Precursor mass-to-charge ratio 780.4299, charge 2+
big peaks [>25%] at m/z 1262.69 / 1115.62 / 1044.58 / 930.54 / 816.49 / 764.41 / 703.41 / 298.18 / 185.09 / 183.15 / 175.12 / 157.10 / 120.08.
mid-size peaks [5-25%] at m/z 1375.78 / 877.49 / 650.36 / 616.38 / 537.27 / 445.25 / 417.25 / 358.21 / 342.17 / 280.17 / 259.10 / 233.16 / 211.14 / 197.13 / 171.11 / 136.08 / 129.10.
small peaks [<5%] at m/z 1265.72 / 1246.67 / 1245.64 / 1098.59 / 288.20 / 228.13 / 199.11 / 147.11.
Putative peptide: SPIFANNISSQILR (prob. 99%)
Modified residues: none
Chemical formula: C69H114N20O21
Monoisotopic mass: 1558.8467 Da
Precursor mass error: -1.0 ppm
Explained intensity: 84%
Bond coverage: 10 of 13
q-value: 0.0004
Source protein: Cyclic nucleotide-binding domain-containing protein (LMXM_33_4620, E9B5N9)
Residues: 192-205
Organism: Leishmania mexicana
Precursor neutral mass: 1558.845 Da
Order not fixed by the main ion series: S1-P2, S10-I12
Labelled peaks:
1115.62,y10
1262.69,y11
1044.58,y9
703.41,y6
185.09,b2
298.18,b3
175.12,y1
157.10,a2
120.08,F immonium
930.54,y8
816.49,y7
183.15,int PI-CO
1375.78,y12
280.17,b3-H2O
211.14,int PI
445.25,b4
616.38,y5
417.25,a4
358.21,int PIF
288.20,y2
228.13,int NI
1098.59,y10-NH3

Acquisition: The sample under study is from Leishmania mexicana MHOM/GT/2001/U1103. Conditions of this sample: run type: fraction series; time: promastigote stage; material: deflagellated cell bodies; extract: detergent-soluble (1% octylglucoside supernatant); fraction: gel slice 3. Proteins were digested with trypsin. The instrument was Q Exactive.